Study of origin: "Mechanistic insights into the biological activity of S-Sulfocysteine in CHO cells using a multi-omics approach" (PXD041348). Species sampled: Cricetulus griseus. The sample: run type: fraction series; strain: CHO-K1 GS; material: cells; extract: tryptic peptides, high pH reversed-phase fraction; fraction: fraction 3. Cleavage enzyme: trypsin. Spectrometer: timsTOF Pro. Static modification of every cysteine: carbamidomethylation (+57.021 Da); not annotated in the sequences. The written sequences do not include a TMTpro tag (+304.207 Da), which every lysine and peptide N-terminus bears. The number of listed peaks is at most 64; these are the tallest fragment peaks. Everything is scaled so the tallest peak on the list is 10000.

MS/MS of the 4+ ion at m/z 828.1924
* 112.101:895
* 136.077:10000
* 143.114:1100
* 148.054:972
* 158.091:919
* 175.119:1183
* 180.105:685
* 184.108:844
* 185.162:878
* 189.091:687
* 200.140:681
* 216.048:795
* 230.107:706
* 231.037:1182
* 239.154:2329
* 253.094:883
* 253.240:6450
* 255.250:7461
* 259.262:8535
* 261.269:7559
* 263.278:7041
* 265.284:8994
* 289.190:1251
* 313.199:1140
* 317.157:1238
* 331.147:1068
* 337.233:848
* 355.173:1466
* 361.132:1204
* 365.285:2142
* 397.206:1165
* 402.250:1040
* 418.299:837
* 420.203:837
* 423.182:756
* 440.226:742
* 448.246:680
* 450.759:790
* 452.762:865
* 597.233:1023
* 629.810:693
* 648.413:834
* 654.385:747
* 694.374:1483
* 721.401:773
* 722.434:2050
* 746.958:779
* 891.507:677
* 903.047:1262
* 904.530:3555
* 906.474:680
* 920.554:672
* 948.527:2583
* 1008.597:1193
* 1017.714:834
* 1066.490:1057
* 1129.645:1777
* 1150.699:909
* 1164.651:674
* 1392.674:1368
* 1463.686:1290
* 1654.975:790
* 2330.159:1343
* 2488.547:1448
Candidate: LM(ox)EPIYLVEIQCPEQVVGGIYGVLNR
Confidence: high
Elemental formula: C143[13C]7H242N34[15N]2O43S2; Intensity explained: 18%; Order taken from the database: M2-E3, P4-V17, G19-I20, Y21-V23, L24-N25
Annotation: 136.077 -> immonium Y, 948.527 -> y(9), 1129.645 -> y(11)-NH3, 694.374 -> b(3), 175.119 -> y(1), 402.250 -> y(3), 158.091 -> y(1)-NH3, 418.299 -> b(1), 721.401 -> y(6), 891.507 -> y(8)